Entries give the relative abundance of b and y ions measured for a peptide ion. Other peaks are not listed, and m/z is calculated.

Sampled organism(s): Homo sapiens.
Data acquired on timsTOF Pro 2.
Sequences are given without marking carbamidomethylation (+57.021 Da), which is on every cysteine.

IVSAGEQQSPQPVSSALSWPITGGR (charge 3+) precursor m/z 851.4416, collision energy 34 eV
289.162 21 y3
300.192 35 b3
300.677 11 y6++
371.229 20 b4
390.210 25 y4
393.716 37 y7++
493.775 27 y9++
503.294 5 y5
557.293 29 b6
572.809 25 y11++
600.346 100 y6
616.325 16 y12++
685.352 25 b7
714.386 52 y14++
778.415 37 y15++
786.426 60 y7
813.410 51 b8
826.941 32 y16++
870.457 36 y17++
873.458 87 y8
900.442 38 b9
934.487 19 y18++
986.542 44 y9
998.516 23 y19++
1057.579 35 y10
1091.548 21 y21++
1125.553 42 b11
1144.611 39 y11
1231.643 36 y12
1321.675 17 b13
1427.764 24 y14
1652.875 20 y16

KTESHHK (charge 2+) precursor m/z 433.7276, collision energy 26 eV
284.172 31 y2
359.193 36 b3
421.231 29 y3
508.263 34 y4
583.283 58 b5
637.305 35 y5
720.342 100 b6
738.353 76 y6

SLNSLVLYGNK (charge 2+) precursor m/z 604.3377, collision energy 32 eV
261.156 5 y2
315.166 28 b3
318.177 8 y3
402.198 44 b4
481.241 26 y4
515.282 22 b5
594.325 68 y5
614.351 23 b6
693.393 100 y6
727.435 4 b7
806.477 40 y7
890.498 2 b8
893.509 70 y8
1007.552 42 y9
1120.636 2 y10

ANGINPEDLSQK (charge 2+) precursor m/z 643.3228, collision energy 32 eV
475.287 58 y4
590.314 12 y5
719.357 71 y6
816.410 55 y7
924.442 100 b9
930.453 84 y8
1043.537 58 y9
1100.558 25 y10
1214.601 67 y11

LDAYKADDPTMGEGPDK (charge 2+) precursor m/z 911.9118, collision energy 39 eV
229.118 82 b2
300.155 82 b3
416.214 82 y4
591.314 86 b5
733.319 86 y7
892.405 91 b8
931.419 84 y9
1046.446 72 y10
1232.510 37 y12
1523.668 100 y14

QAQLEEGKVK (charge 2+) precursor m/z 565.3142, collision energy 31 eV
431.298 33 y4
441.246 13 b4
560.340 32 y5
689.383 100 y6
802.467 43 y7
930.525 75 y8
1001.563 44 y9

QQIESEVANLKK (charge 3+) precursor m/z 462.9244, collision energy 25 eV
275.208 41 y2
336.724 49 y6++
370.208 39 b3
388.292 42 y3
401.245 28 y7++
444.761 26 y8++
499.251 24 b4
502.335 23 y4
509.282 36 y9++
565.824 52 y10++
573.372 100 y5
586.283 31 b5
620.830 28 b11++
629.854 35 y11++
672.440 71 y6
715.326 46 b6
801.483 36 y7
814.394 22 b7
888.515 41 y8
1017.557 32 y9
1130.642 7 y10

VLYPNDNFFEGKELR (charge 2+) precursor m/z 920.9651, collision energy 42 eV
213.160 63 b2
376.223 23 b3
417.246 48 y3
602.362 18 y5
702.346 24 b6
731.405 29 y6
816.389 100 b7
878.473 50 y7
1025.542 16 y8
1110.526 34 b9
1139.584 29 y9
1239.568 49 b10
1424.684 40 b12
1465.707 70 y12
1666.811 10 b14

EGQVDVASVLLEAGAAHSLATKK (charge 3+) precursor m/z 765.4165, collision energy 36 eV
275.208 22 y2
315.130 31 b3
376.255 16 y3
414.198 23 b4
447.293 8 y4
527.804 24 y11++
529.225 16 b5
560.377 13 y5
592.325 17 y12++
628.294 27 b6
647.409 15 y6
648.867 43 y13++
699.331 14 b7
705.409 25 y14++
754.943 27 y15++
784.468 17 y7
786.363 9 b8
798.459 90 y16++
833.978 60 y17++
855.505 8 y8
883.512 57 y18++
885.431 14 b9
924.479 7 b19++
926.542 11 y9
941.026 100 y19++
983.563 16 y10
990.560 71 y20++
998.515 3 b10
1054.589 11 y21++
1054.600 4 y11
1083.100 15 y22++
1183.643 9 y12
1296.727 15 y13
1595.911 7 y16